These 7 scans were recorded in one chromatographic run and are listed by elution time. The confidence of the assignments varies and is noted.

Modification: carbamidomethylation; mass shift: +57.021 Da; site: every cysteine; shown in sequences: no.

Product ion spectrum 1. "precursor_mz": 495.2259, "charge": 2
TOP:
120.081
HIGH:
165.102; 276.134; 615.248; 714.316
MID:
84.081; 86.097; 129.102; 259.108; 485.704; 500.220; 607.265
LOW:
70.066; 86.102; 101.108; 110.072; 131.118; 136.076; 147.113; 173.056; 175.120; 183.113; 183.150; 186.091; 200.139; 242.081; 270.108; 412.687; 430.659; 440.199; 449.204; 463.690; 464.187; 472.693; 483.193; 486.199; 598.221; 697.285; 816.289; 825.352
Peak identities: 175.120 is y1 +R, 500.220 is y4 +NN[Ammonia-loss]N, 615.248 is y5 +D, 714.316 is y6 +V, 276.134 is b2 +FQ, 483.193 is y4-NH3, 598.221 is y5-NH3, 697.285 is y6-NH3, 825.352 is y7-NH3, 412.687 is y7-H2O++, 259.108 is b2-NH3, 120.081 is immonium F
Candidates, best first: {"FQVDNN[Ammonia-loss]NR": "very low, 25%", "FQVDNNN[Ammonia-loss]R": "very low, 25%", "FQVDN[Ammonia-loss]NNR": "very low, 25%", "none of these": "very low, 25%"}
Too few site-determining ions to place the modification firmly.

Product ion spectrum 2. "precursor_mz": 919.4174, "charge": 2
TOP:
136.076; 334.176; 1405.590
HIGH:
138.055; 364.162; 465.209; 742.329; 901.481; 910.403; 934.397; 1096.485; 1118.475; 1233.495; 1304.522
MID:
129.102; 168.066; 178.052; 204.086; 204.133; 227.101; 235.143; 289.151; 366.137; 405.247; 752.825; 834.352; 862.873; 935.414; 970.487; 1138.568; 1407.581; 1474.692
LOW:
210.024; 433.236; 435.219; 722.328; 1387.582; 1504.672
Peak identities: 204.133 is y2 +GK, 364.162 is y3 +C, 465.209 is y4 +T, 1096.485 is y11, 1233.495 is y12 +D[Cation:Na], 1304.522 is y13 +A, 1405.590 is y14 +T, 1504.672 is y15 +V, 752.825 is y15++, 834.352 is y16++ +Y, 862.873 is y17++ +G, 334.176 is b3 +LGY, 433.236 is b4 +V, 742.329 is b7 +TAD[Cation:Na], 1474.692 is b15, 129.102 is y1-H2O, 1387.582 is y14-H2O, 405.247 is a4, 910.403 is precursor-H2O++, 435.219 is int(YVTA), 136.076 is immonium Y
Candidates, best first: {"LGYVTADGETSGSITCGK + a sodium ion in place of a proton (+21.982 Da) (site open)": "fairly high, 90%"}

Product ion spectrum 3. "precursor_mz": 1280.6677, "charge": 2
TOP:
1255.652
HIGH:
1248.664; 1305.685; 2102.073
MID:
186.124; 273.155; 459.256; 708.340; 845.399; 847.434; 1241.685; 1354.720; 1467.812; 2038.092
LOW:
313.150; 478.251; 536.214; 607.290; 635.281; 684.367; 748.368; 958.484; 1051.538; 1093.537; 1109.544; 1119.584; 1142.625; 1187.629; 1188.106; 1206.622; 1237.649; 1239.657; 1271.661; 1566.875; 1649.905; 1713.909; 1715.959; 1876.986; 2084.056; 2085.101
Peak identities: -
Candidates, best first: unknown

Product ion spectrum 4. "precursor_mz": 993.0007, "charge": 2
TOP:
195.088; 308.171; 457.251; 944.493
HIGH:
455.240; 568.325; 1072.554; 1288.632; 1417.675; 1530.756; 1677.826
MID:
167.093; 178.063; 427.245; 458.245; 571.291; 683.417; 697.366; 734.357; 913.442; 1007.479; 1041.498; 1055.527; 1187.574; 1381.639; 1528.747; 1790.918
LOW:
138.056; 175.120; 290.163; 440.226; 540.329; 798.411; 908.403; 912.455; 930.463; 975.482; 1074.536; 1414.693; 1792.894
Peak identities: 175.120 is y1 +R, 457.251 is y4 +PGQ, 571.291 is y5 +N, 734.357 is y6 +Y, 944.493 is y8 +PI, 1072.554 is y9 +Q, 1187.574 is y10 +D, 1288.632 is y11 +T, 1417.675 is y12 +Q[Deamidated], 1530.756 is y13 +L, 1677.826 is y14 +F, 1790.918 is y15 +L, 195.088 is b2 +GH, 308.171 is b3 +L, 455.240 is b4 +F, 568.325 is b5 +L, 697.366 is b6 +Q[Deamidated], 798.411 is b7 +T, 913.442 is b8 +D, 1041.498 is b9 +Q, 1414.693 is b12 +PIY, 1528.747 is b13 +N, 440.226 is y4-NH3, 1055.527 is y9-NH3, 290.163 is b3-H2O, 167.093 is a2, 427.245 is a4, 540.329 is a5
Candidates, best first: {"GHLFLQ[Deamidated]TDQPIYNPGQR": "high, 99%"}
Mass error: +3.3 ppm

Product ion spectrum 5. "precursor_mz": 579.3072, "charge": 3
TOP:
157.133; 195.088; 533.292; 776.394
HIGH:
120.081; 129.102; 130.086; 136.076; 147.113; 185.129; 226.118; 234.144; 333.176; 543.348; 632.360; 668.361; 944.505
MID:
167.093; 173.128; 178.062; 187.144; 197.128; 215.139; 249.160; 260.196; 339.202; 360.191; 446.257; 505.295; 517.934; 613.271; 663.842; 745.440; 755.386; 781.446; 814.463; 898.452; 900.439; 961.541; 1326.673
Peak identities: 147.113 is y1 +K, 333.176 is y3 +GE, 167.093 is y3++, 446.257 is y4 +L, 533.292 is y5 +S, 632.360 is y6 +V, 745.440 is y7 +L, 1326.673 is y12, 663.842 is y12++, 776.394 is y14++ +PQ, 517.934 is y14+++, 185.129 is b2 +IA, 129.102 is y1-H2O, 130.086 is y1-NH3, 157.133 is a2, 226.118 is int(PQ), 339.202 is int(PQL)
Candidates, best first: {"IAPQLSTEELVSLGEK plus a sodium ion in place of a proton (+21.982 Da), site not determined": "fairly high, 90%"}

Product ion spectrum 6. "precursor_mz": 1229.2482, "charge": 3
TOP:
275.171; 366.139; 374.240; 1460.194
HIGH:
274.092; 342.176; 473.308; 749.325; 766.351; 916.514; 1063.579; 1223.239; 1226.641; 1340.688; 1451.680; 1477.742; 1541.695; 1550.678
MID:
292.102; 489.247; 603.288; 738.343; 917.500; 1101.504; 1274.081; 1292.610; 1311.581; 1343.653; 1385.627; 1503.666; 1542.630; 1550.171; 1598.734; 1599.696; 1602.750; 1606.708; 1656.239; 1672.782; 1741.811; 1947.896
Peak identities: 275.171 is y3 +AGK, 374.240 is y4 +V, 473.308 is y5 +V, 916.514 is y10, 1063.579 is y11 +F, 1226.641 is y12 +Y, 1340.688 is y13 +N, 1477.742 is y14 +H, 1292.610 is y24++, 1460.194 is y27++ +PHT, 1598.734 is y29++ +NY, 342.176 is b3 +NVQ, 489.247 is b4 +F, 603.288 is b5 +N, 766.351 is b6 +Y, 1101.504 is b9 +PHT, 1503.666 is b13, 1602.750 is b14 +V, 1311.581 is b22++, 1550.171 is b27++, 1606.708 is b28++ +I, 1656.239 is b29++ +V, 1451.680 is y27-NH3++, 749.325 is b6-NH3, 1223.239 is precursor-NH3+++, 1550.678 is b27++ M+1
Candidates, best first: {"NVQFNYPHTSVTDVTQNN[Deamidated]FHNYFGGSEIVVAGK isolated at M+1": "medium, 70%", "NVQFNYPHTSVTDVTQ[Deamidated]NNFHNYFGGSEIVVAGK isolated at M+1": "very low, 15%"}

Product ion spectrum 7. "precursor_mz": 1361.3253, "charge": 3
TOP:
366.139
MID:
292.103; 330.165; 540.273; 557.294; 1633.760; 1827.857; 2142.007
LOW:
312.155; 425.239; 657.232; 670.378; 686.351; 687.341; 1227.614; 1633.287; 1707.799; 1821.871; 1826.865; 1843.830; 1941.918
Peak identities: 1227.614 is y10, 1827.857 is y15, 1941.918 is y16 +N, 330.165 is b3 +IDT, 557.294 is b5 +IN, 670.378 is b6 +L, 312.155 is b3-H2O, 425.239 is b4-H2O, 540.273 is b5-NH3
Candidates, best first: {"IDTINLFPATLFDAYM[Oxidation]VAQNPGEWMLSCQ[Deamidated]NLNHLK": "very low, 20%", "IDTINLFPATLFDAYM[Oxidation]VAQNPGEWMLSCQN[Deamidated]LNHLK": "very low, 15%", "IDTINLFPATLFDAYM[Oxidation]VAQNPGEWMLSCQNLN[Deamidated]HLK": "very low, 15%", "none of these": "low, 50%"}
Too few site-determining ions to place the modification firmly.

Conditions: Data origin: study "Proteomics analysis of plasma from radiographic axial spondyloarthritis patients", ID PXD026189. The biological material was derived from Homo sapiens. Enzyme: trypsin. Measurements were performed with Q Exactive HF as the instrument.